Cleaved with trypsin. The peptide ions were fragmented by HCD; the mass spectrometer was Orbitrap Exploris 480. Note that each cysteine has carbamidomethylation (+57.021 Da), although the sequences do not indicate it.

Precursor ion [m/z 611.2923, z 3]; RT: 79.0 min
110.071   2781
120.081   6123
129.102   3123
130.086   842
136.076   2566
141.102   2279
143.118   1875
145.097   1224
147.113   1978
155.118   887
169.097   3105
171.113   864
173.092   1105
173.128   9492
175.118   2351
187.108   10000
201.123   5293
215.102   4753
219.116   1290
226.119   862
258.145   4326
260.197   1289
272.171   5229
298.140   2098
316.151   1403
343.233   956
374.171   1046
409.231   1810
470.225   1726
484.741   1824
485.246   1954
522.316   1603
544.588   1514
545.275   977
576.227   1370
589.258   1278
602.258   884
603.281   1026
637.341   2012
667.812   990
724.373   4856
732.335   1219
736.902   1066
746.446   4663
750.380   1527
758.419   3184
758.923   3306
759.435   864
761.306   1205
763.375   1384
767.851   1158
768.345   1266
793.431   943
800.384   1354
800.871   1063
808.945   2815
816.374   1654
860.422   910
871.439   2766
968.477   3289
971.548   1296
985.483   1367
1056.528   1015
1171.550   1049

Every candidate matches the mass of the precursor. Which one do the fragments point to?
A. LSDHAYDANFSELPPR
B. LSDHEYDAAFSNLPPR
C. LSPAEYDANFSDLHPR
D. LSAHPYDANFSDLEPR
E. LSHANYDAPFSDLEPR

Choice C, LSPAEYDANFSDLHPR.

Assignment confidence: confident
Assigned peaks: H immonium (110.071), F immonium (120.081), Y immonium (136.076), PA-28 internal (141.102), PA internal (169.097), a2 (173.128), y1 (175.118), b2 (201.123), y2 (272.171), PAE internal (298.140), SDL internal (316.151), y3 (409.231), y4 (522.316), y14^3 (544.588), PAEYD internal (576.227), y5 (637.341), y11^2 (667.812), y6 (724.373), y12^2 (732.335), y13^2 (767.851), y14^2 (816.374), y7 (871.439), y8 (985.483), y9 (1056.528), y10 (1171.550)